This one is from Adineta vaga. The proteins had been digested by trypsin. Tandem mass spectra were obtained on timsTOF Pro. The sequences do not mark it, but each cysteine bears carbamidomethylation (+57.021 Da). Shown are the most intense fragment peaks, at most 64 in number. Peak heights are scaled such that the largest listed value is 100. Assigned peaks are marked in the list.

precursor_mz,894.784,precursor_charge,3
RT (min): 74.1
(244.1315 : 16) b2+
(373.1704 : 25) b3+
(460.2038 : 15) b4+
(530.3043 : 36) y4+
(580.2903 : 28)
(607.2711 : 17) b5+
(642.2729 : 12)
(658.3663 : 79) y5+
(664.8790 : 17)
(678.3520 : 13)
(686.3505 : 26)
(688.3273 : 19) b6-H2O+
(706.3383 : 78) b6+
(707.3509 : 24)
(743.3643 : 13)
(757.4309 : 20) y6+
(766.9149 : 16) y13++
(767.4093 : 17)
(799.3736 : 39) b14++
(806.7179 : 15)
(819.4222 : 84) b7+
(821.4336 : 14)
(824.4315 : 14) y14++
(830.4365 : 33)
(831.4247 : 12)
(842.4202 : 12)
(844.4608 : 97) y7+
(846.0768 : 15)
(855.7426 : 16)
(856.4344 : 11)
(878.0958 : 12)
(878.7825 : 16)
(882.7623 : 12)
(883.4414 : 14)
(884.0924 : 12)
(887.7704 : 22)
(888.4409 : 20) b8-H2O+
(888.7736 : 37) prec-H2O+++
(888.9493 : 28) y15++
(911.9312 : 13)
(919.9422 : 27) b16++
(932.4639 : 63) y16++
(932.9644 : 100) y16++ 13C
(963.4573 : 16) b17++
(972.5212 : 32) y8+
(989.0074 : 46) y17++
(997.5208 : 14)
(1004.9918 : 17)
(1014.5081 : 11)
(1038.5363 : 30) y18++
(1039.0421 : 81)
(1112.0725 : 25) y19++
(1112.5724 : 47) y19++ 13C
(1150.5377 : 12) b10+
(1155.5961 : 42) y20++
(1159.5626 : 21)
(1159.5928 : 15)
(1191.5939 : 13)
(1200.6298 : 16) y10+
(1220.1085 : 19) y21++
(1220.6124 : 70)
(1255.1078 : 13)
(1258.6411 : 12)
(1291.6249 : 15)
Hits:
- DKESFVLSEDFGKDLQSVQNLQR (prob. 99%)
Modified residues: none; Share of listed intensity explained: 63%; Bonds covered: 16 of 22